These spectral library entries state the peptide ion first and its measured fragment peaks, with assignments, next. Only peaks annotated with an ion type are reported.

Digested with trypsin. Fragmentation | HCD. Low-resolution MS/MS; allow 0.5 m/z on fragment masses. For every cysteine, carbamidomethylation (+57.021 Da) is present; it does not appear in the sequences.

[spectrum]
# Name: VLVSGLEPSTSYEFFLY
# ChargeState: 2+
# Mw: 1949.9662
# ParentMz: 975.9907
Product m/z|Relative intensity|assignment
182.0|34|y1
185.1|65|a2
213.1|100|b2
277.1|17|y2-H2O
295.0|73|y2
312.1|21|b3
438.2|13|b5-H2O
442.2|16|y3
456.1|20|b5
569.3|29|b6
571.2|15|y4-H2O
670.3|27|a7
680.3|12|b7-H2O
698.4|70|b7
699.3|14|b7 13C
965.5|15|b10-H2O
1051.4|19|y8-H2O
1052.5|47|b11-H2O
1053.5|11|b11-H2O 13C
1070.4|27|b11
1233.5|23|b12
1344.6|14|b13-H2O
1362.6|38|b13
Probability correct: 99%

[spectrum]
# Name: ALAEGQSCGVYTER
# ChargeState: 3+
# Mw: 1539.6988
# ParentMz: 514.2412
Product m/z|Relative intensity|assignment
136.0|30|Y immonium
157.1|53|a2 or y1-H2O
175.1|29|y1
185.1|32|b2
256.0|10|b3
287.1|6|y2-NH3
304.1|5|y2
387.1|4|y3-H2O
388.1|8|y3-NH3
405.2|34|y3
406.1|8|y3 13C
442.2|3|b5
568.2|100|y4
569.2|18|y4 13C
657.3|4|b7
667.3|16|y5
668.2|5|y5 13C
707.3|4|y6-NH3
724.3|48|y6
725.3|26|y6 13C
884.4|14|y7
885.3|4|y7 13C
971.4|22|y8
972.4|9|y8 13C
1156.5|6|y10
1157.4|5|y10 13C
Probability correct: 99%

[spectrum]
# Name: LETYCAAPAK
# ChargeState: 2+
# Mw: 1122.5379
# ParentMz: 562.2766
Product m/z|Relative intensity|assignment
129.1|30|y1-H2O
130.1|34|y1-NH3
136.1|19|Y immonium
147.1|29|y1
215.1|75|a2
218.2|16|y2
243.1|31|b2
315.1|100|y3
326.1|22|b3-H2O
344.2|8|b3
386.2|26|y4
457.2|15|y5
617.3|13|y6
649.2|7|b5-H2O
780.3|7|y7
881.3|12|y8
Probability correct: 99%

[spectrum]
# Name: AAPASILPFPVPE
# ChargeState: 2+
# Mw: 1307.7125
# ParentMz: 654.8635
Product m/z|Relative intensity|assignment
120.1|7|F immonium
240.0|3|b3
245.1|100|y2
311.1|3|b4
441.2|12|y4
493.3|10|b6-H2O
511.2|4|b6
624.3|2|b7
Probability correct: 98%